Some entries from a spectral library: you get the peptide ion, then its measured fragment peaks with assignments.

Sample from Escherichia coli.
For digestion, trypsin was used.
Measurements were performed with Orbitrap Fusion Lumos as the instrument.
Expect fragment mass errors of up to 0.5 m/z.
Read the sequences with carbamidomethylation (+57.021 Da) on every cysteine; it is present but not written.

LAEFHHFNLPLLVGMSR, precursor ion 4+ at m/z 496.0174
157.1[0.142] a2 or y1-H2O
158.2[0.149]
171.1[0.099]
173.2[0.099]
175.1[0.305] y1
183.2[0.260]
185.2[0.225] b2
197.1[0.180] y3²⁺
198.1[0.093]
200.1[0.091]
211.2[0.155]
226.2[0.126]
229.1[0.096]
235.1[0.130]
244.2[0.101] y2-H2O
245.1[0.214] y2-NH3
262.1[0.114] y2
275.1[0.096] y5²⁺
282.2[0.177]
284.1[0.124]
285.1[0.127]
295.2[0.106]
312.1[0.129]
345.2[0.123]
353.2[0.110]
365.2[0.093]
376.2[0.095] y3-NH3
382.1[0.167]
383.1[0.146]
385.2[0.088]
393.2[0.097] y3
398.1[0.092]
399.1[0.112]
411.2[0.094]
416.3[0.265]
425.3[0.110]
434.2[0.138]
442.2[0.098] b7²⁺
450.2[1.000] y4
451.2[0.276] y4+i
467.3[0.624]
468.3[0.382]
478.3[0.204] b12³⁺
479.1[0.126]
484.8[0.128]
498.3[0.096]
498.7[0.397] b8²⁺
499.2[0.600]
510.3[0.143]
512.2[0.094]
541.2[0.096]
541.6[0.139]
547.2[0.246]
555.2[0.222] b9²⁺
555.7[0.145]
662.3[0.268] y6
663.5[0.107]
735.3[0.104] b6
996.4[0.154] b8
997.3[0.135]
1097.5[0.418]
1109.5[0.186] b9
1110.5[0.106] b9+i
1808.9[0.139]
Conf.: 99%